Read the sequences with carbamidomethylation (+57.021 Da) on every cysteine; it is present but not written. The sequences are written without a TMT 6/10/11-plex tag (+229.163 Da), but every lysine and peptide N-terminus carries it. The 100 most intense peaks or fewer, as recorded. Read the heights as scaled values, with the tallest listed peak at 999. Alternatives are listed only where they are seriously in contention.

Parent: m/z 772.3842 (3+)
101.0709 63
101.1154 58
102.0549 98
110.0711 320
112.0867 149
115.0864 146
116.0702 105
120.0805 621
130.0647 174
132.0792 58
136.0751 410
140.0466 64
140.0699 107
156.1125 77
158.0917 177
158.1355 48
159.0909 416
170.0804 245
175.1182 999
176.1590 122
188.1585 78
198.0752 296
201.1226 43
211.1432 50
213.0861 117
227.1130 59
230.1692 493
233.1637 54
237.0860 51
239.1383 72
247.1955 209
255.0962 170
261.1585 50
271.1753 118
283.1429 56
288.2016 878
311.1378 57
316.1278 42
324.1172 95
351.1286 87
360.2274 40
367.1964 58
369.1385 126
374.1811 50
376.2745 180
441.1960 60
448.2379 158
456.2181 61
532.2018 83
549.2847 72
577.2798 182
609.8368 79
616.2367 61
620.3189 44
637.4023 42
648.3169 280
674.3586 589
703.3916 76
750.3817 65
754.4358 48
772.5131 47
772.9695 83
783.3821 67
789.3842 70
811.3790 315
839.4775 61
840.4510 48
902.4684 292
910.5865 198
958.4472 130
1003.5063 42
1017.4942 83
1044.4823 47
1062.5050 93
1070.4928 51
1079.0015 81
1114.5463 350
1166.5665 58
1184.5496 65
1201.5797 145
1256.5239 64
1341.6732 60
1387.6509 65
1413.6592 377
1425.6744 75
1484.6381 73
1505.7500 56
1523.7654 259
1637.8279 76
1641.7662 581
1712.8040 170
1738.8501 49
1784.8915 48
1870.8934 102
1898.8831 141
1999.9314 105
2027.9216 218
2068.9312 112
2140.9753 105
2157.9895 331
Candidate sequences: {"W(+31.99)EAYFSRPDIDAWELR": "90%"}
Formula: C104[13C]4H152N25[15N]O31
Share of listed intensity explained: 61%
Cleavages seen: 14 of 15
Protein: Cytochrome c oxidase subunit 5A, mitochondrial (NEMVEDRAFT_v1g175253, A7SX99)
Location: 17-32
Organism: Nematostella vectensis
Precursor neutral mass: 2314.131 Da
Explained peaks: Imm-E 102.0549, Imm-R-NH3 112.0867, Imm-F 120.0805, Imm-Y 136.0751, y1-NH3 158.0917, Imm-W 159.0909, y1 175.1182, internal PD 213.0861, cleaved tag 230.1692, y2-NH3 271.1753, internal YF-CO 283.1429, y2 288.2016, internal YF 311.1378, internal WE 316.1278, internal PDID 441.1960, b1 448.2379, internal SRPD 456.2181, a2 549.2847, b2 577.2798, a3 620.3189, b3 648.3169, y5 674.3586, a4 783.3821, y6 789.3842, b4 811.3790, y7 902.4684, b5 958.4472, y8 1017.4942, y9 1114.5463, b7-NH3 1184.5496, b7 1201.5797, b9 1413.6592, b11 1641.7662, b12 1712.8040, y14 1738.8501, a13 1870.8934, b13 1898.8831, a14 1999.9314, b14 2027.9216

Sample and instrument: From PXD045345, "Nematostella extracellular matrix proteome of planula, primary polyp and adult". Source species: Nematostella vectensis. The sample: material: decellularized mesoglea (extracellular matrix). Proteins were subjected to digestion with trypsin. Mass spectrometer used: Q Exactive.